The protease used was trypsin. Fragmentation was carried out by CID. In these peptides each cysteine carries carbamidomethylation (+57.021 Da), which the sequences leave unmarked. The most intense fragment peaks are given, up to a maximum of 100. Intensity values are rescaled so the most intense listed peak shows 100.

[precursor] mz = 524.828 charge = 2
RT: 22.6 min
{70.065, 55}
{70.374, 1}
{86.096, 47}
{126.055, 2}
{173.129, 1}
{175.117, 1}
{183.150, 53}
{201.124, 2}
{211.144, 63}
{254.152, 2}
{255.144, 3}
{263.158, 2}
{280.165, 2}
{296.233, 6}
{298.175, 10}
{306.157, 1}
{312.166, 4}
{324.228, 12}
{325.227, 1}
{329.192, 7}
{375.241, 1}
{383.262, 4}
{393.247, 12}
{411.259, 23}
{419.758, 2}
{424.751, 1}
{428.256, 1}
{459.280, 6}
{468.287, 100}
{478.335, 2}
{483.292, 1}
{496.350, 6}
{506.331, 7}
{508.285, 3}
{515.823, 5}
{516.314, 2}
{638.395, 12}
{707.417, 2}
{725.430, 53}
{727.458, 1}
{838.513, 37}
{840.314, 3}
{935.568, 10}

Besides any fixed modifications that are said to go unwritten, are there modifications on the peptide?
No, none to report.

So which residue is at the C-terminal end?
R (arginine).

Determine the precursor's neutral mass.
1047.641 Da, which is the difference m/z − 1.00728 multiplied by 2.

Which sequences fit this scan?
LPLSLPVGPR 99%

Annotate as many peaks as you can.
| m/z | ion |
|---|---|
| 70.065 | immonium P |
| 86.096 | immonium L/I |
| 173.129 | internal-LS-CO |
| 175.117 | y1+ |
| 183.150 | a2+ |
| 201.124 | internal-LS |
| 211.144 | b2+ |
| 254.152 | internal-PVG |
| 255.144 | y2-NH3+ |
| 263.158 | y5++ |
| 280.165 | internal-PLS-H2O |
| 296.233 | a3+ |
| 298.175 | internal-PLS |
| 312.166 | y3-NH3+ |
| 324.228 | b3+ |
| 329.192 | y3+ |
| 383.262 | a4+ |
| 393.247 | b4-H2O+ |
| 411.259 | b4+ |
| 419.758 | y8++ |
| 428.256 | y4+ |
| 459.280 | y9-H2O++ |
| 468.287 | y9++ |
| 506.331 | b5-H2O+ |
| 508.285 | y5-NH3+ |
| 515.823 | parent-H2O++ |
| 516.314 | parent-NH3++ |
| 638.395 | y6+ |
| 707.417 | y7-H2O+ |
| 725.430 | y7+ |
| 838.513 | y8+ |
| 935.568 | y9+ |